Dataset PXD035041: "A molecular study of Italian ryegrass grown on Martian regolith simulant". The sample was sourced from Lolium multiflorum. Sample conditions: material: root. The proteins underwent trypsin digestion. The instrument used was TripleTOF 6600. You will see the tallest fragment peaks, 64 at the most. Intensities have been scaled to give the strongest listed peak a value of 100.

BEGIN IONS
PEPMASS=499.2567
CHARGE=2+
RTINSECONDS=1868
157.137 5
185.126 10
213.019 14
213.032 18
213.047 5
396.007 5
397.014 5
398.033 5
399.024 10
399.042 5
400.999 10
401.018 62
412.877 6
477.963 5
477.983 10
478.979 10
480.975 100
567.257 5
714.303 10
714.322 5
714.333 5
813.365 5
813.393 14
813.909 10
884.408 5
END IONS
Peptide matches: {"LAVFDAAM(diox)K": "40%"}
What each peak is:
m/z 157.137: a2
m/z 185.126: b2
m/z 567.257: y5
m/z 714.322: y6
m/z 813.393: y7
m/z 884.408: y8